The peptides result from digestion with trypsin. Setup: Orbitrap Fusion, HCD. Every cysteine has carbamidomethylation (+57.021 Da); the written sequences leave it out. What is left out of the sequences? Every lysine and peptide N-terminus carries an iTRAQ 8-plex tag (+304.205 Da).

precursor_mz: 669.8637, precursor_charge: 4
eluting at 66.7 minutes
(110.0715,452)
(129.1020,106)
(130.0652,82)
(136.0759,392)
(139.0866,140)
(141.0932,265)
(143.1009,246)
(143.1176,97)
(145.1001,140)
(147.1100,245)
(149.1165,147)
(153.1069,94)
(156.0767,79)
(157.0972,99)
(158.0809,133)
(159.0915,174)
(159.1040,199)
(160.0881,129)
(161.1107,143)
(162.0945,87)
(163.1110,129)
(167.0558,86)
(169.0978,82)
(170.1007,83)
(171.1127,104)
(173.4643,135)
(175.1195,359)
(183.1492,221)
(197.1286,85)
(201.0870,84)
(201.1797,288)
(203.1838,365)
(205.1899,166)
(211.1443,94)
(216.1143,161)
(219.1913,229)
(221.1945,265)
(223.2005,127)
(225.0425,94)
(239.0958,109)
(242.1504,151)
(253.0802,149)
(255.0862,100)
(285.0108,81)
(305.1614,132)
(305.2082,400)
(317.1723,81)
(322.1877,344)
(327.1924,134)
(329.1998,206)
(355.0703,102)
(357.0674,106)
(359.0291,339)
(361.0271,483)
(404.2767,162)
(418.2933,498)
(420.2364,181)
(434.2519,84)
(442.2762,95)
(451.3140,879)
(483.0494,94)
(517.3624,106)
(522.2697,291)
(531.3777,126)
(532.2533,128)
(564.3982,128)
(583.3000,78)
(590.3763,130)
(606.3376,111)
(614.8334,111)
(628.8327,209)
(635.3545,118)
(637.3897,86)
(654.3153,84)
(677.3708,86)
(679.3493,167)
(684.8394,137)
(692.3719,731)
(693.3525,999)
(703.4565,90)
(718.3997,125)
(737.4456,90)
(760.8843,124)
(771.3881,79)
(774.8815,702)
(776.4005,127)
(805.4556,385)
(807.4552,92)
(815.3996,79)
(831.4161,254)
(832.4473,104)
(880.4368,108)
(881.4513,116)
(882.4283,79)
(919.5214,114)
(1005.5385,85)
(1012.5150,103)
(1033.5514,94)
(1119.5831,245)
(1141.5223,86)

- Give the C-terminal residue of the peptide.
  Arginine (R)

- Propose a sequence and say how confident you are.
  IANDSSLNHEYLPILGLAEFR
Assignment confidence: 99%
Other candidates: n/a

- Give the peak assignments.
  Imm-H = 110.07; Imm-Y = 136.08; y1 = 175.12; internal-GLA = 242.15; y2-NH3 = 305.16; y2 = 322.19; b1 = 418.29; y4 = 522.27; b9++ = 628.83; y5 = 635.35; b10-NH3++ = 684.84; y6 = 692.37; b10++ = 693.35; b4 = 718.40; b11++ = 774.88; y7 = 805.46; b12++ = 831.42; b7 = 1005.54; b8 = 1119.58

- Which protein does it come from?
  Aspartate aminotransferase, cytoplasmic (GOT1, P00503), residues 61 to 81; number of other genes with the same peptide: 2.

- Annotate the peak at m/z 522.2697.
  m/z 522.2697, ion y4, the last 4 residues (AEFR), charge 1+.

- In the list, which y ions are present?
  y1, y2, y4, y5, y6 and y7.